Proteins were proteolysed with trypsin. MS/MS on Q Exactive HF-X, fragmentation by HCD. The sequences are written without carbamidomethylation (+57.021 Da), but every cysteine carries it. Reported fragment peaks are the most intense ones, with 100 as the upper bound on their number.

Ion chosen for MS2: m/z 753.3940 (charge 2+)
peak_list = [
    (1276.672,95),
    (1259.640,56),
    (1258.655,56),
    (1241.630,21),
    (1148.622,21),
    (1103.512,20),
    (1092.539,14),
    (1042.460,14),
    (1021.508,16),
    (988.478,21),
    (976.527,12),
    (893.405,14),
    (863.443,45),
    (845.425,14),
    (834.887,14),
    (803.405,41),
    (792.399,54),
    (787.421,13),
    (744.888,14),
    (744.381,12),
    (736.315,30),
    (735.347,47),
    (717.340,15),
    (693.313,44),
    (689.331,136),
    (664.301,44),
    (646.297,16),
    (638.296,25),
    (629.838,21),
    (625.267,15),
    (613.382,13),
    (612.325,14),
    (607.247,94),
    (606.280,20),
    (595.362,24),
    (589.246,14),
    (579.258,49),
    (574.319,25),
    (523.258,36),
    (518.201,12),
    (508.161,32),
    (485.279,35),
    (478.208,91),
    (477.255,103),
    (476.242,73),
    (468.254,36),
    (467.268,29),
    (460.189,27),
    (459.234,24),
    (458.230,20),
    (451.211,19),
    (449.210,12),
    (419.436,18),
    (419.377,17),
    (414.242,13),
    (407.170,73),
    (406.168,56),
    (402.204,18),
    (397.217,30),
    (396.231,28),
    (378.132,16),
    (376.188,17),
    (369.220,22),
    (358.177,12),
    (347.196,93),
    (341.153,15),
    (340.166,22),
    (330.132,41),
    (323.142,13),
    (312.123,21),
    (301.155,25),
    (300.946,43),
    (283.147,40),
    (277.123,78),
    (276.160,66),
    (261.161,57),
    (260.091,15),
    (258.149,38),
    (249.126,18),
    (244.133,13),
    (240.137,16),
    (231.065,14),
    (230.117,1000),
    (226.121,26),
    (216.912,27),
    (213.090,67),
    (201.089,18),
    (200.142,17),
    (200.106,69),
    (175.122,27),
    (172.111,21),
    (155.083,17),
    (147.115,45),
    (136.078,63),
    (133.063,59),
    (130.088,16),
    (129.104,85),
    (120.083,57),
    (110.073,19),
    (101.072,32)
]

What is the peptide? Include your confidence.
QATIAKPTYSSQPN - 0.99

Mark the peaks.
{"y1": 133.063, "y2": 230.117, "y3": 358.177, "y8": 893.405, "y9": 1021.508, "y10": 1092.539, "b2": 200.106, "b3": 301.155, "b4": 414.242, "b5": 485.279, "b6": 613.382, "b12": 1276.672, "y2-NH3": 213.090, "y3-H2O": 340.166, "y3-NH3": 341.153, "b3-H2O": 283.147, "b4-H2O": 396.231, "b4-NH3": 397.217, "b5-H2O": 467.268, "b5-NH3": 468.254, "b6-H2O": 595.362, "b12-H2O": 1258.655, "b12-NH3": 1259.640, "b12-H2O²⁺": 629.838, "a1": 101.072, "a2": 172.111, "p-NH3²⁺": 744.888, "int. AK": 200.142, "int. QP": 226.121, "int. PTYS": 449.210, "int. PTYSSQ": 664.301, "immonium Y": 136.078}

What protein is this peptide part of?
Cell cycle protein GpsB (gpsB, A0A2R8A0F2, Carnobacterium divergens), residues 66 to 79.

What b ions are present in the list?
b2, b3, b4, b5, b6 and b12.

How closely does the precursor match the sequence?
The calculated m/z equals 753.3834; accordingly, the error equals +14.1 ppm.